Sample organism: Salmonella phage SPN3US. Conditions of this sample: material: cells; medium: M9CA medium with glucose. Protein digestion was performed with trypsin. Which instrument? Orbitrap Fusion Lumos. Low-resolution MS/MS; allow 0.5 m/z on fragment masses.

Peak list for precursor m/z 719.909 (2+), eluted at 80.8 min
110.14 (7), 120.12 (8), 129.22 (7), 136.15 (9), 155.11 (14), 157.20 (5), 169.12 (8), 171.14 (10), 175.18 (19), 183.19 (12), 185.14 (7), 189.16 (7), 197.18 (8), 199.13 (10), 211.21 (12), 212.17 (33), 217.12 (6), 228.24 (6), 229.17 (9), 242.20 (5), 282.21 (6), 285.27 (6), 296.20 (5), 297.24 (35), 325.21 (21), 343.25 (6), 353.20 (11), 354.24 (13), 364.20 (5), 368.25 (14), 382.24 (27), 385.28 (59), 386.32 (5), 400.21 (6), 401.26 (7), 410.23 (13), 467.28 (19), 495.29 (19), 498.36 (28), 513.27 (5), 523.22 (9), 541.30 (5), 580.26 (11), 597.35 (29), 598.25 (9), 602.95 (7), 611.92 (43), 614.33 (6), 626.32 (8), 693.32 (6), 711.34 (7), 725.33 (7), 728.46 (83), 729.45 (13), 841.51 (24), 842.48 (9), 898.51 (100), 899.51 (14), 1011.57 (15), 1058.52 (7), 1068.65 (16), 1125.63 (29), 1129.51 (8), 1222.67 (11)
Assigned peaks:
mz,ion
175.18,y1 +R
385.28,y3 +PL
498.36,y4 +I
597.35,y5 +V
728.46,y6 +M
841.51,y7 +I
898.51,y8 +G
1011.57,y9 +L
1068.65,y10 +G
1125.63,y11 +G
1222.67,y12 +P
611.92,y12++
217.12,b2 +ES
541.30,b6
157.20,y1-H2O
368.25,y3-NH3
199.13,b2-H2O
296.20,b3-H2O
353.20,b4-H2O
410.23,b5-H2O
523.22,b6-H2O
580.26,b7-H2O
693.32,b8-H2O
189.16,a2
343.25,a4
400.21,a5
513.27,a6
386.32,y3 isotope
729.45,y6 isotope
899.51,y8 isotope
Candidate: ESPGGLGIMVIPLR
Reliability: confident, 99%
Matched intensity: 62%
Bonds covered: 11 of 13
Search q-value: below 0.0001
Protein match: Putative DNA-directed RNA polymerase beta subunit 1 (SPN3US_0023, G5DEB6)
Organism: Salmonella phage